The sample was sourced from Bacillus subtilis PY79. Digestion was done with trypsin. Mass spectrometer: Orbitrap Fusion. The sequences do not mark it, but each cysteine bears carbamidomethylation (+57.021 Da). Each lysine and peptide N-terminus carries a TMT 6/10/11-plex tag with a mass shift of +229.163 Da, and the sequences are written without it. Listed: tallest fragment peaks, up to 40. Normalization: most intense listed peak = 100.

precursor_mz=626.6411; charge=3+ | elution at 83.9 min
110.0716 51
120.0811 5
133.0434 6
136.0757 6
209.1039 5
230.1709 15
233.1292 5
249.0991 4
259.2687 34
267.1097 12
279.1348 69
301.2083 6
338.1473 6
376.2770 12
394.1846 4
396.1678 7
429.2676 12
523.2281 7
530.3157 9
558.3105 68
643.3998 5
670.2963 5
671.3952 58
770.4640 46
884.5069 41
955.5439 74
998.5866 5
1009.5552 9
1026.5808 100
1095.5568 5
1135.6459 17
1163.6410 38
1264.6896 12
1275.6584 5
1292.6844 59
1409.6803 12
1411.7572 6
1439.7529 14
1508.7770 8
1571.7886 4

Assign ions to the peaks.
ion	m/z
Imm-H	110.0716
Imm-F	120.0811
Imm-C(cam)	133.0434
Imm-Y	136.0757
int AH	209.1039
whole tag	230.1709
int HE-H2O	249.0991
int HE	267.1097
y(2)	279.1348
b(1)	301.2083
int AHE	338.1473
int NAAH	394.1846
b(2)	429.2676
a(3)	530.3157
b(3)	558.3105
a(4)	643.3998
b(4)	671.3952
b(5)	770.4640
b(6)	884.5069
b(7)	955.5439
a(8)	998.5866
b(8)-NH3	1009.5552
b(8)	1026.5808
a(9)	1135.6459
b(9)	1163.6410
a(10)	1264.6896
b(10)-NH3	1275.6584
b(10)	1292.6844
a(11)	1411.7572
b(11)	1439.7529

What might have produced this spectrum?
AQELVNAAHEFCPY (0.99)

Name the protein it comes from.
Organic hydroperoxide resistance protein OhrB (ohrB, P80242), residues 108 to 121.